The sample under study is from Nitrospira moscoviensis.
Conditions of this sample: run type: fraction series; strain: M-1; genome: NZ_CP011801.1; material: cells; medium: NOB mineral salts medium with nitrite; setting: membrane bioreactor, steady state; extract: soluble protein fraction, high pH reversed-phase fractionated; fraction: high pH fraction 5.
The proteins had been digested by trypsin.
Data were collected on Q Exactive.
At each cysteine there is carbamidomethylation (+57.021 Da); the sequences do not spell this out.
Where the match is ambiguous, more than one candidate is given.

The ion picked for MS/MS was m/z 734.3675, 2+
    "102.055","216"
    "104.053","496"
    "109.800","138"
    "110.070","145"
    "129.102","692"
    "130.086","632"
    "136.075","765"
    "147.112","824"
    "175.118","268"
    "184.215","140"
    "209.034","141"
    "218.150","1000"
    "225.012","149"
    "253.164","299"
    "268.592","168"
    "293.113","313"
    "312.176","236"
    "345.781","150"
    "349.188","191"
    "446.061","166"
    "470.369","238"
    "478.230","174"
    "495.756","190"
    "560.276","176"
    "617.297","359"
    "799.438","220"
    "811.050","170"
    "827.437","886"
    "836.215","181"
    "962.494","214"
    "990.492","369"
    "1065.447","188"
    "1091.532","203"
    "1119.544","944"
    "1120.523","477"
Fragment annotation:
m/z 218.150: y2
m/z 1119.544: b9
m/z 827.437: b7
m/z 147.112: y1
m/z 136.075: imm(Y)
m/z 129.102: y1-H2O
m/z 130.086: y1-NH3
m/z 104.053: imm(M)
m/z 990.492: b8
m/z 617.297: b5
m/z 293.113: int. YE
m/z 253.164: b2-NH3
m/z 102.055: imm(E)
m/z 349.188: y3
m/z 495.756: b8++
m/z 560.276: b9++
m/z 478.230: y4
Candidate peptides: {"LREMSPLYEMAK": 0.99}
Modified residues: none | Calculated mass: 1466.7262 Da | Bond coverage: 6 of 11 | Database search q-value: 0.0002 | Protein: Cysteine desulfurase IscS (iscS, A0A0K2GIC1) | Taxon: Nitrospira moscoviensis | Residues the ladder does not order: L1-S5, P6-L7